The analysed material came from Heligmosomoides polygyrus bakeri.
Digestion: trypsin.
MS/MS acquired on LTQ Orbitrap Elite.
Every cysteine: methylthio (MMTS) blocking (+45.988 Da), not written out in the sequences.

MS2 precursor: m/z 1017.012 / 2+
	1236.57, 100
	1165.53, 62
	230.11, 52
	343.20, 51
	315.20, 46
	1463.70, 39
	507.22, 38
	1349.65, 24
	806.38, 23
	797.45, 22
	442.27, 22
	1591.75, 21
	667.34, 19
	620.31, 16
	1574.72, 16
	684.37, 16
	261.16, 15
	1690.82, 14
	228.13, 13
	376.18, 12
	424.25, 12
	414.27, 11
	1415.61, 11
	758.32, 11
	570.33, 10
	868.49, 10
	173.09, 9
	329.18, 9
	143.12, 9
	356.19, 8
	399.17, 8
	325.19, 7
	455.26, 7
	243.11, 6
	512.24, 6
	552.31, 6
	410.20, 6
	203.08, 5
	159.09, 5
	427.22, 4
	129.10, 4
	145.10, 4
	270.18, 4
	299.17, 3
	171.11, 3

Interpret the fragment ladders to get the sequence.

A neutral mass of 2032.009 Da follows from the precursor at m/z 1017.012 with charge 2+.

y ladder, read from the C-terminal end, beginning with water plus a proton (19.018):
y2 261.16: +242.14 = perhaps E + L/I, or K + N (order unknown)
y3 376.18: +115.02 = D
y4 507.22: +131.04 = M
y5 620.31: +113.09 = L/I
y6 806.38: +186.07 = W
y 1165.53: +359.15 = a gap, left open
y 1236.57: +71.04 = A
y 1349.65: +113.08 = L/I
y 1463.70: +114.05 = N
y 1591.75: +128.05 = Q
y 1690.82: +99.07 = V
Interval from the last y ion to the full peptide (MH+): 342.20 = perhaps R + W (order unknown)

Starting from a proton (1.007), the b series reads from the N-terminus:
b2 173.09: +172.08 = perhaps A + T (order unknown)
b3 230.11: +57.02 = G
b4 343.20: +113.09 = L/I
b5 442.27: +99.07 = V
b6 570.33: +128.06 = Q
b7 684.37: +114.04 = N
b8 797.45: +113.08 = L/I
b9 868.49: +71.04 = A

That gives {172.08}GLVQNLA{359.15}WLMD{242.14}; these steps do not settle the rest. Any L could be I.

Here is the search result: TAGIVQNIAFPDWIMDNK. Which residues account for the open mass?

The gap of 172.08 is TA, calculated 172.085.
The gap of 359.15 is FPD, calculated 359.148.
The gap of 242.14 is NK, calculated 242.138.
The peptide's calculated mass is 2032.009 Da.

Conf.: very strong
Ion assignments: 261.16 is y2, 376.18 is y3, 507.22 is y4, 620.31 is y5, 806.38 is y6, 1165.53 is y9, 1236.57 is y10, 1349.65 is y11, 1463.70 is y12, 1591.75 is y13, 1690.82 is y14, 173.09 is b2, 230.11 is b3, 343.20 is b4, 442.27 is b5, 570.33 is b6, 684.37 is b7, 797.45 is b8, 868.49 is b9, 129.10 is y1-H2O, 1574.72 is y13-NH3, 325.19 is b4-H2O, 424.25 is b5-H2O, 552.31 is b6-H2O, 667.34 is b7-NH3, 145.10 is a2, 315.20 is a4, 414.27 is a5, 143.12 is internal GI-CO, 171.11 is internal GI, 228.13 is internal VQ, 243.11 is internal QN, 270.18 is internal GIV, 299.17 is internal NIA, 356.19 is internal QNI, 399.17 is internal PDW, 455.26 is internal IVQN, 758.32 is internal PDWIMD, 159.09 is imm W